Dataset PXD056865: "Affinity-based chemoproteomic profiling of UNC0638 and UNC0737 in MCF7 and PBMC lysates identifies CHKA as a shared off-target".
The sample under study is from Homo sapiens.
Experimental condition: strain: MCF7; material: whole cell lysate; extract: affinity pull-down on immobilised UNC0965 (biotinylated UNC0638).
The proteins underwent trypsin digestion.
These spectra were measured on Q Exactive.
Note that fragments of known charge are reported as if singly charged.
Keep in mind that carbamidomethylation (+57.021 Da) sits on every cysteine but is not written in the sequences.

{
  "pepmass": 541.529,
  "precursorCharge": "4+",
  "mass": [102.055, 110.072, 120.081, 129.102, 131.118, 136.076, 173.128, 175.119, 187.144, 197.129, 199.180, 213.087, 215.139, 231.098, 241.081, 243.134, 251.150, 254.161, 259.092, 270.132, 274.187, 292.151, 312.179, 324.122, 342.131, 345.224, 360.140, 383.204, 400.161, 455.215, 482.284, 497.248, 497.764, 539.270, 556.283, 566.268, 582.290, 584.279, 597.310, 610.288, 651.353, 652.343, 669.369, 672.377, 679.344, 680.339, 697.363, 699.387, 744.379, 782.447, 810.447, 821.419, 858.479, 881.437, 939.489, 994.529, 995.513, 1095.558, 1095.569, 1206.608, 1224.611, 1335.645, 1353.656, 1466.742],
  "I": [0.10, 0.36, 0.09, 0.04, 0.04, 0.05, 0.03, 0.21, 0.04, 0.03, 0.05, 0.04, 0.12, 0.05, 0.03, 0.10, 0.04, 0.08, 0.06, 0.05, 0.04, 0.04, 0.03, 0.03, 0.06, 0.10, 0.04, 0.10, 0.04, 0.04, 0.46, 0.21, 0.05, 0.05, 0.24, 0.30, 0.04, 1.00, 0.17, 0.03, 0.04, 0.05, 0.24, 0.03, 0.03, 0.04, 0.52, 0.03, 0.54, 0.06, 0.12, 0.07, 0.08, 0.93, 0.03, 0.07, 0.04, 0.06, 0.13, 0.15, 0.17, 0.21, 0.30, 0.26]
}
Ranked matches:
* RPENSLLEETLHFDHAVR	99%
Elemental formula: C94H147N29O30; Calculated mass: 2162.0869 Da; Share of listed intensity explained: 89%; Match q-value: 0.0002; Protein: U3 small nucleolar ribonucleoprotein protein MPP10 (MPHOSPH10, O00566); Position in protein: 395-412; Protein's organism: Homo sapiens
Peak assignments:
584.279	b5
881.437	y7
744.379	y6
697.363	b6
482.284	y4
110.072	H immonium
566.268	b5-H2O
1353.656	y11
1466.742	y12
669.369	a6
556.283	a5
1335.645	y11-H2O
175.119	y1
497.248	b4
597.310	y5
1224.611	y10
1206.608	y10-H2O
1095.569	y9
215.139	internal TL
810.447	b7
102.055	E immonium
243.134	internal LE
383.204	b3
345.224	y3
120.081	F immonium
254.161	b2
994.529	y8
259.092	internal EE
782.447	a7
342.131	internal EET-H2O
497.764	y8++
231.098	internal ET
213.087	internal ET-H2O
251.150	internal LH
187.144	internal TL-CO
400.161	internal HFD
360.140	internal EET
274.187	y2
680.339	b6-NH3
197.129	internal TL-H2O
939.489	b8
241.081	internal EE-H2O